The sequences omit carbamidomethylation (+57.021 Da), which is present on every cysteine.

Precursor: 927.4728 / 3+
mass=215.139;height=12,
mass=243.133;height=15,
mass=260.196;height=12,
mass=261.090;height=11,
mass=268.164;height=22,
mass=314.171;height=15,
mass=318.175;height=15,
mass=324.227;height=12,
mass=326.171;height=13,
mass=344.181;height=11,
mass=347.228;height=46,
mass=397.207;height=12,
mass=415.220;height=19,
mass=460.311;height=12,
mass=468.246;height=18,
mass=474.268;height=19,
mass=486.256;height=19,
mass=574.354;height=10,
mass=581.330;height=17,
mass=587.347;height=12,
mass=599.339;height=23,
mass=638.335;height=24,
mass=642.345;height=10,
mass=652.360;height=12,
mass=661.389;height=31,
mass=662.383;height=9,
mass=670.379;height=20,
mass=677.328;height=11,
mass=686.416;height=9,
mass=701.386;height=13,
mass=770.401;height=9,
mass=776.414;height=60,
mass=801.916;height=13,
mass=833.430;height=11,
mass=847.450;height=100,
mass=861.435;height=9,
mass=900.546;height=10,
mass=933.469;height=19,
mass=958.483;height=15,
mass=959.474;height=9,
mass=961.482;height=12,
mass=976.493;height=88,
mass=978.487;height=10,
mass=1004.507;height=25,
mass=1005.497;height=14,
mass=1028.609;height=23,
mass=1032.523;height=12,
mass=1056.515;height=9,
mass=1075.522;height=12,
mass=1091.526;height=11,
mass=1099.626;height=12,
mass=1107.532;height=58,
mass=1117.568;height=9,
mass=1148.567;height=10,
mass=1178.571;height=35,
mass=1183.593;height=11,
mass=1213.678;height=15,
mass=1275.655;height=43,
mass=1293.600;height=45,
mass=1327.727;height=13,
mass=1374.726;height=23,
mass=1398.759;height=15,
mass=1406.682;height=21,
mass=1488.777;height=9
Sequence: ATLEALAYQAKDVLDAMEADSNISLK
Chance of being right: 0.99
PTMs: none
Molecular formula: C120H198N30O43S
Theoretical neutral mass: 2779.3950 Da
Mass error: +0.6 ppm
Species: Bacillus atrophaeus
Precursor neutral mass: 2779.397 Da
What each peak is: internal-LE (243.13); y2 (260.20); internal-ME (261.09); b3-H2O (268.16); internal-LEA (314.17); y3 (347.23); b4-H2O (397.21); b4 (415.22); y4 (460.31); b5-H2O (468.25); b5 (486.26); y5 (574.35); b6-H2O (581.33); b6 (599.34); b12 2+ (638.34); b7-H2O (652.36); y6 (661.39); b7 (670.38); y7 (776.41); b15 2+ (801.92); b8 (833.43); y8 (847.45); y9-H2O (958.48); y9-NH3 (959.47); y9 (976.49); b10 (1032.52); y20 2+ (1091.53); y10 (1107.53); y11 (1178.57); y22 2+ (1183.59); b12 (1275.66); y12 (1293.60); b13 (1374.73); y13 (1406.68)
Apparently also in the isolation window: ITEIANNAGATIVIGVGGGK/2 at m/z 928.02, with b2 (215.14); y4 (318.18); b3 (344.18); y6 (474.27); y7 (587.35); b6 (642.35); y8 (686.42); y10 (900.55); y12 (1028.61); y15 (1327.73); y16 (1398.76)

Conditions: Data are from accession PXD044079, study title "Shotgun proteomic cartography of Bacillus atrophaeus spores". The origin of the sample is Bacillus atrophaeus ATCC 9372. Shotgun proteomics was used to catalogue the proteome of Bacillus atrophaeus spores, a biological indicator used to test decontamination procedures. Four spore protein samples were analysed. Experimental condition: strain: ATCC 9372; material: spores; extract: SDS-PAGE single band, trypsin digest. The digesting enzyme was trypsin. Spectrometer: Q Exactive HF.